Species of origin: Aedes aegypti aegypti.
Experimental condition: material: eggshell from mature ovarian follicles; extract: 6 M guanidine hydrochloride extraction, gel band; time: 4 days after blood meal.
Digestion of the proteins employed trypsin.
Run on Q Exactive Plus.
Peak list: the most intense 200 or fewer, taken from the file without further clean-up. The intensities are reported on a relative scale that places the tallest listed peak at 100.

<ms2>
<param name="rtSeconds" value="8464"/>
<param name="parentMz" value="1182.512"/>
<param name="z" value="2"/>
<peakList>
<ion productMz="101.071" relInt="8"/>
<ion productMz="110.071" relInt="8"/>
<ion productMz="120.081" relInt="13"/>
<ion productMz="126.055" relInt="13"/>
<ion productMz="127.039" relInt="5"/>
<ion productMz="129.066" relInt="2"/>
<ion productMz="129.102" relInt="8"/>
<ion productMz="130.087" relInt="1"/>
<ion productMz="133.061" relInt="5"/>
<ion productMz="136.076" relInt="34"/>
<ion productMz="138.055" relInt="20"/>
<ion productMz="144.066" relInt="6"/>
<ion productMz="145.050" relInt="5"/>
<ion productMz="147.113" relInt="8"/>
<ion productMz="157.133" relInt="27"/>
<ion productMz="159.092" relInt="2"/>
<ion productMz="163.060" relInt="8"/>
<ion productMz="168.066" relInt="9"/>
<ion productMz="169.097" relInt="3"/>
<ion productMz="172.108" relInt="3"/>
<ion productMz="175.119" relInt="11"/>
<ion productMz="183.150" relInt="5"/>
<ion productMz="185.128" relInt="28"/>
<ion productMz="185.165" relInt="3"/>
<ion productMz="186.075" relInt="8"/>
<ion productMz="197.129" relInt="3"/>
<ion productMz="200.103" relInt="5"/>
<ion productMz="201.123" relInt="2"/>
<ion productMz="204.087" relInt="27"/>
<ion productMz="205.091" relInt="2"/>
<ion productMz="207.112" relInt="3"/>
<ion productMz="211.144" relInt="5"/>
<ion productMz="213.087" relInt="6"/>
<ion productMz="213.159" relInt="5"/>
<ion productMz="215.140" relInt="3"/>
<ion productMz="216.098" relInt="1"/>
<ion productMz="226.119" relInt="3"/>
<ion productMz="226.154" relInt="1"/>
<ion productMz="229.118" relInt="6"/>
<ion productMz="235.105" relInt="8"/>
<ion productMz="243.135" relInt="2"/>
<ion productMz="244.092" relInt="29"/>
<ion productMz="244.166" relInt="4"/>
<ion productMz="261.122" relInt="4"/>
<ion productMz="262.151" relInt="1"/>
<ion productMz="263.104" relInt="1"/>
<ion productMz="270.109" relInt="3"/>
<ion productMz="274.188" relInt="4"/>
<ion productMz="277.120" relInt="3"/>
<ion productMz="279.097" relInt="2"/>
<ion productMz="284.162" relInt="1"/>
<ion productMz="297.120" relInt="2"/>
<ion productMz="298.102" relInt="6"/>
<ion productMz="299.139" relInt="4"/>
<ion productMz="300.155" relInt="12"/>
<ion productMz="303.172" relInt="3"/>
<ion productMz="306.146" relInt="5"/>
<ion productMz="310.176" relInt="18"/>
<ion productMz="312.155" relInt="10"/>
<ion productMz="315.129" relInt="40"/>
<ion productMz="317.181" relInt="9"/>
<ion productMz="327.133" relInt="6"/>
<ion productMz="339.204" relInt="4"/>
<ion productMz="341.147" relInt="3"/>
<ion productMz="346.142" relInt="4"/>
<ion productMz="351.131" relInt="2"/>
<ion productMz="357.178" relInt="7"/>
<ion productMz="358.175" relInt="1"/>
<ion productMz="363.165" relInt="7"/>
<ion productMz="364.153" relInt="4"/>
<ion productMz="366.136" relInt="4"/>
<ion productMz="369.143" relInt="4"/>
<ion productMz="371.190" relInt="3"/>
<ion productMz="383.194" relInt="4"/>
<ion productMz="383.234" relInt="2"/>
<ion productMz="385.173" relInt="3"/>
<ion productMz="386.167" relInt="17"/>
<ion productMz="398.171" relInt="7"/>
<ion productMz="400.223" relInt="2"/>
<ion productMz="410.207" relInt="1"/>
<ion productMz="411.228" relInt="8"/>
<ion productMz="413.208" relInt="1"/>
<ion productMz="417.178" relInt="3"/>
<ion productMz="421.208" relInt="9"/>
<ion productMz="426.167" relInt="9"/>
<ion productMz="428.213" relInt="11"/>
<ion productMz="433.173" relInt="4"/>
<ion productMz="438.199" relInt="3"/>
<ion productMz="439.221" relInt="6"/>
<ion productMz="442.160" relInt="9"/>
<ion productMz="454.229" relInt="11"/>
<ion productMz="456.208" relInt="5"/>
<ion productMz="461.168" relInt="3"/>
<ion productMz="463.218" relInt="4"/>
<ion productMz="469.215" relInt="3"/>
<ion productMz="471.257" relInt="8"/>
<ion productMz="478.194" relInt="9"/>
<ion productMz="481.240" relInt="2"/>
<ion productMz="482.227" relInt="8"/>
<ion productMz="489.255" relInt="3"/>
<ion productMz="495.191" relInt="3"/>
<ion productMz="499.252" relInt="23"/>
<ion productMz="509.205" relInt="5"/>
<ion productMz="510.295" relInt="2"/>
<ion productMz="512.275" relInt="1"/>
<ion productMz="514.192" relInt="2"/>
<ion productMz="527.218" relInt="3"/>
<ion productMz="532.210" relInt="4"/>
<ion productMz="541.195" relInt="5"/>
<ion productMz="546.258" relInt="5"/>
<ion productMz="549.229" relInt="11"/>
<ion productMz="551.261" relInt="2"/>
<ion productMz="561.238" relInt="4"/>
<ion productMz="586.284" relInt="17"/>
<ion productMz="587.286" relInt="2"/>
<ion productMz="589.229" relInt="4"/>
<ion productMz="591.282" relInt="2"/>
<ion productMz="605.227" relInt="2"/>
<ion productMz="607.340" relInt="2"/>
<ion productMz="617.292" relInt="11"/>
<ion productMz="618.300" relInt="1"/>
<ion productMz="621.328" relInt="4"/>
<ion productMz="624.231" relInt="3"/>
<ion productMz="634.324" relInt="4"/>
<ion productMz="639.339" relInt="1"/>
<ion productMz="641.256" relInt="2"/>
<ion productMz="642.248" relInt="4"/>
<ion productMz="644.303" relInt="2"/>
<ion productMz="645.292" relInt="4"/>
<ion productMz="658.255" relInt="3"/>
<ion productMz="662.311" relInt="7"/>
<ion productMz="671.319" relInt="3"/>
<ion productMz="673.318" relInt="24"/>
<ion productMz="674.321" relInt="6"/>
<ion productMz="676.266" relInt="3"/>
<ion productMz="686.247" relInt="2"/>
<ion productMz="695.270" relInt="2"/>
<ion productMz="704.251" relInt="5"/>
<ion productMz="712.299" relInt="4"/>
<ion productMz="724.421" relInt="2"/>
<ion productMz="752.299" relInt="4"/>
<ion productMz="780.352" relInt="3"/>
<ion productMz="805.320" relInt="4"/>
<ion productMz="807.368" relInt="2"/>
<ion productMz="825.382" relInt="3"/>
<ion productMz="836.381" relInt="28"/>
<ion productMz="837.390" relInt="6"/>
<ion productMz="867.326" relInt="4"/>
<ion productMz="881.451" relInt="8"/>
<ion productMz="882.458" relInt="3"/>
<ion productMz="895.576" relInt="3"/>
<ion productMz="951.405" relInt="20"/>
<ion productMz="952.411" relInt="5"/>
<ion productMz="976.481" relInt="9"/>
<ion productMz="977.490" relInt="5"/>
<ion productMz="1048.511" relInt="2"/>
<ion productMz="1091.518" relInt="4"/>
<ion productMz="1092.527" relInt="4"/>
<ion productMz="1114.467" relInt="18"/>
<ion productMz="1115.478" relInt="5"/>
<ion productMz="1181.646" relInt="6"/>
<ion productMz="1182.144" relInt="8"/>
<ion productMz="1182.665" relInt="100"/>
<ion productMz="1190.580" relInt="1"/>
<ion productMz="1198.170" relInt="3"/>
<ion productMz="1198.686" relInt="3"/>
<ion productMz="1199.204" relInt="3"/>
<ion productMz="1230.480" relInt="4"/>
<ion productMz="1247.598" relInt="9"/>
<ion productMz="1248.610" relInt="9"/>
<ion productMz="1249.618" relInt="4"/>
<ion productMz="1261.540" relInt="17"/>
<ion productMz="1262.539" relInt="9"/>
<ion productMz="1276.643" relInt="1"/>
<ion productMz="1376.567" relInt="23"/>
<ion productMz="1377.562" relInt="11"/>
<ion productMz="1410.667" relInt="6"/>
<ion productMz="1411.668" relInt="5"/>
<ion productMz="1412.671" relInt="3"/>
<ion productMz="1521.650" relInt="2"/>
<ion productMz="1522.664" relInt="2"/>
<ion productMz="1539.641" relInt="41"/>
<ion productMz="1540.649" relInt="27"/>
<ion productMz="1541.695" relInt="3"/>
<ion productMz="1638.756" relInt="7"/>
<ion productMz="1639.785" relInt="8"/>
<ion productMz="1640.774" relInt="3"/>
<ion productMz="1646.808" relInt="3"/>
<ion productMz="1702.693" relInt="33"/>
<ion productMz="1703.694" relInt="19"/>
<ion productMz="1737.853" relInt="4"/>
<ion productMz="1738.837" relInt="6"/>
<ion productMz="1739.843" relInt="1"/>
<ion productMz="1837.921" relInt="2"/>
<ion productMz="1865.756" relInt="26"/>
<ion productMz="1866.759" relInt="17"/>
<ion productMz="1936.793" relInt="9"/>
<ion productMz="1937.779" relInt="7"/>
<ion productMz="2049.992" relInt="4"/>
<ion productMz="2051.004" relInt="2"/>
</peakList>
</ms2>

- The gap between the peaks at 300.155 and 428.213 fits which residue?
  Subtraction gives 128.058, which matches the residue mass of glutamine (Q) (128.059).

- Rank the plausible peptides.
    AIDQAYYYDFYDYSFEYK (fairly high)

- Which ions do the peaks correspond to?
  101.071 is immonium Q, 120.081 is immonium F, 129.102 is y1-H2O, 130.087 is y1-NH3, 136.076 is immonium Y, 147.113 is y1, 157.133 is a2, 172.108 is int(QA-CO), 185.128 is b2, 200.103 is int(QA), 201.123 is int(ID-CO), 207.112 is int(AY-CO), 216.098 is int(DQ-CO), 229.118 is int(ID), 235.105 is int(AY), 244.092 is int(DQ), 263.104 is int(DF), 277.120 is int(FE), 279.097 is int(YD), 299.139 is int(YY-CO), 300.155 is b3, 310.176 is y2, 315.129 is int(DQA), 327.133 is int(YY), 346.142 is int(SFE-H2O), 357.178 is int(IDQ), 363.165 is int(QAY), 364.153 is int(SFE), 398.171 is int(AYY), 410.207 is b4-H2O, 421.208 is y3-H2O, 426.167 is int(YDF), 428.213 is b4, 439.221 is y3, 442.160 is int(YYD), 471.257 is a5, 478.194 is int(DQAY), 481.240 is b5-H2O, 482.227 is b5-NH3, 499.252 is b5, 541.195 is int(DFYD), 561.238 is int(AYYY), 586.284 is y4, 587.286 is y4 M+1, 589.229 is int(YYDF), 605.227 is int(YYYD), 644.303 is b6-H2O, 645.292 is b6-NH3, 662.311 is b6, 673.318 is y5, 674.321 is y5 M+1, 807.368 is b7-H2O, 825.382 is b7, 836.381 is y6, 837.390 is y6 M+1, 951.405 is y7, 952.411 is y7 M+1, 1114.467 is y8, 1115.478 is y8 M+1, 1261.540 is y9, 1262.539 is y9 M+1, 1376.567 is y10, 1377.562 is y10 M+1, 1539.641 is y11, 1540.649 is y11 M+1, 1702.693 is y12, 1703.694 is y12 M+1, 1865.756 is y13, 1866.759 is y13 M+1, 1936.793 is y14

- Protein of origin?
  AAEL006138-PA (AaeL_AAEL006138, A0A1S4FCW2), residues 1601 to 1618 (shared; other genes: 1).

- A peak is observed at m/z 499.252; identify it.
  At m/z 499.252: b5, corresponding to the first 5 residues (AIDQA), charge 1+.

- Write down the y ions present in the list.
  y1, y2, y3, y4, y5, y6, y7, y8, y9, y10, y11, y12, y13 and y14.

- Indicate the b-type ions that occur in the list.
  b2, b3, b4, b5, b6 and b7.